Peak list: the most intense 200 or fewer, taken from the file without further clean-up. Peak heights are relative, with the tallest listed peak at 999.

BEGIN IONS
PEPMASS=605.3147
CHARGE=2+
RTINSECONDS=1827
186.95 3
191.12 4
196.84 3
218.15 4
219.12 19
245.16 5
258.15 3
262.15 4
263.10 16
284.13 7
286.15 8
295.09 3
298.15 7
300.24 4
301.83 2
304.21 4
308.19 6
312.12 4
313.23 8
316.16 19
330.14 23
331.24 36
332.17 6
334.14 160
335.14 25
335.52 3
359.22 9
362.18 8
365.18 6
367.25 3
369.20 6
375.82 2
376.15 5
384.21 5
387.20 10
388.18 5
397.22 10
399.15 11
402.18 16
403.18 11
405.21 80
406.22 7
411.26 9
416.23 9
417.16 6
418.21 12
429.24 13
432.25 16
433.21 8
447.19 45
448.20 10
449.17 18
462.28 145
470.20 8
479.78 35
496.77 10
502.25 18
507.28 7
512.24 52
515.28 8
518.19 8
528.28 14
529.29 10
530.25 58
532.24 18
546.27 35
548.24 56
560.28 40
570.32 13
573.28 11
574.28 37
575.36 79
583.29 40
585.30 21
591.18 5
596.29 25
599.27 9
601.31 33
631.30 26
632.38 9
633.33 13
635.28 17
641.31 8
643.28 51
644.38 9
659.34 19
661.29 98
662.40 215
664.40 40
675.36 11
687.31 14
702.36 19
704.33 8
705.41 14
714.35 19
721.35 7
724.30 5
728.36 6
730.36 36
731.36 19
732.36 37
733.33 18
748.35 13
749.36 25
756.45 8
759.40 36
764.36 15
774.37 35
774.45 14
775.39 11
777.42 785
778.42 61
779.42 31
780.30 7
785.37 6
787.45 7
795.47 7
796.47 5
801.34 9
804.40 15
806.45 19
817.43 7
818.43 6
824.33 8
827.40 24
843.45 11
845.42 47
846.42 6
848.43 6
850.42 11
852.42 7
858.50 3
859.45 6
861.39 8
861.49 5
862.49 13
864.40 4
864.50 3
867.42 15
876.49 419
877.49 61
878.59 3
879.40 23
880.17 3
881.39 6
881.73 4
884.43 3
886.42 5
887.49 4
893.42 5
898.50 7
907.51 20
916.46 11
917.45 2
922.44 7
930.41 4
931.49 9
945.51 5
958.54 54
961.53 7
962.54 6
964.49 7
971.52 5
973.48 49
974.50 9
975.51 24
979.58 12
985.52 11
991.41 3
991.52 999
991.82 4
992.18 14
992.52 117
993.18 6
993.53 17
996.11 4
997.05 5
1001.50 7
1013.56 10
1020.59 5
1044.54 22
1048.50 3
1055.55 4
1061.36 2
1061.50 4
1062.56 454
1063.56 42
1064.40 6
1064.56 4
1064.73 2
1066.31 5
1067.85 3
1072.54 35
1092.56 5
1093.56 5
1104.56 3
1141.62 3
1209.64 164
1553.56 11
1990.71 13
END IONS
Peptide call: FADVDSIMIAK - 99%
Molecular formula: C54H88N12O17S
Theoretical neutral mass: 1208.6111 Da
Precursor mass error: +3.1 ppm
Explained intensity: 62%
Bond coverage: 9 of 10
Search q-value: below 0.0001
Observed mass: 1208.615 Da
Order taken from the database: A10-K11
Peak labels: 218.15 (y2), 462.28 (y4), 575.36 (y5), 662.40 (y6), 777.42 (y7), 876.49 (y8), 991.52 (y9), 1062.56 (y10), 334.14 (b3), 433.21 (b4), 548.24 (b5), 635.28 (b6), 748.35 (b7), 879.40 (b8), 1044.54 (y10-H2O), 861.39 (b8-H2O), 405.21 (a4), 447.19 (int(DSIM)), 335.14 (b3 13C), 406.22 (a4 13C), 448.20 (int(DSIM) 13C), 778.42 (y7 13C), 779.42 (y7 13C2), 877.49 (y8 13C), 992.52 (y9 13C), 993.53 (y9 13C2), 1063.56 (y10 13C), 1064.56 (y10 13C2)

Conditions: The biological material was derived from Phytophthora nicotianae. Conditions of this sample: material: zoospore flagella membrane fraction; time: zoospore stage; medium: V8 liquid medium, then 2% water agar for 7 days, zoospores released in water; extract: membrane-enriched (Mem-PER), SDS-PAGE gel band in-gel tryptic digest. The protease used was trypsin. What were the spectra measured on? timsTOF Pro.